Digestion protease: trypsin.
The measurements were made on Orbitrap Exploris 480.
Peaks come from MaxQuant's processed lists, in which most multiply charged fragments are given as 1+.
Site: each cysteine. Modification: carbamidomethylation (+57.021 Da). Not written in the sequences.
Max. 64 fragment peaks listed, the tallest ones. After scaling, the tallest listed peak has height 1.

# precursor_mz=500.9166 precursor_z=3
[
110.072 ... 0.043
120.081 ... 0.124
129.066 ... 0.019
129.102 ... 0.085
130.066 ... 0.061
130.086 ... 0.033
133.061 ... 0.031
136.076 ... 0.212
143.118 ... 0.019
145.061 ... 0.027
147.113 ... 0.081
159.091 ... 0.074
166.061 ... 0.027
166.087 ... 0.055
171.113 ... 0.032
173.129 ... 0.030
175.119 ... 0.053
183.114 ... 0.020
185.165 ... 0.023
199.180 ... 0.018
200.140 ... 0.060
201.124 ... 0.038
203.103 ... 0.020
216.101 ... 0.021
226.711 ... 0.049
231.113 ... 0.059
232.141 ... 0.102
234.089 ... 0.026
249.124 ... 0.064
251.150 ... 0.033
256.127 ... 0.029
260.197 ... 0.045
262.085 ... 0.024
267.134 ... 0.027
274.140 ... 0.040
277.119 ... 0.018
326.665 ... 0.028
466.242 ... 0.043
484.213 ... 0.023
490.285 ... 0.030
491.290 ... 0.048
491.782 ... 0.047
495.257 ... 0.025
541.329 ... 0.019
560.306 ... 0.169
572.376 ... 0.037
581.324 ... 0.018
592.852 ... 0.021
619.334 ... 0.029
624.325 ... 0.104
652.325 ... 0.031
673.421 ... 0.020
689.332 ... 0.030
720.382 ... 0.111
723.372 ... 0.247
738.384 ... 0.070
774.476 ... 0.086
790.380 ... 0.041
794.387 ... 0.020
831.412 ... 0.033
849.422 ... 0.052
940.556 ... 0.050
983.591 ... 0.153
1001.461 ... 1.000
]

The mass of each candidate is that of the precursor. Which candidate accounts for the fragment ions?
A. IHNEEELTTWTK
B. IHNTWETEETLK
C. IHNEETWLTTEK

Answer: B
Ion types: b and y; matched: 2 for A, 10 for B and 2 for C.

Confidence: 0.99
Labelled peaks: [(110.072, "H immonium"), (129.102, "y1-18"), (130.086, "y1-17"), (147.113, "y1"), (159.091, "W immonium"), (251.150, "b2"), (260.197, "y2"), (326.665, "b5^2"), (466.242, "b4"), (490.285, "y4"), (619.334, "y5"), (624.325, "a5"), (652.325, "b5"), (720.382, "y6"), (831.412, "y7-18"), (849.422, "y7")]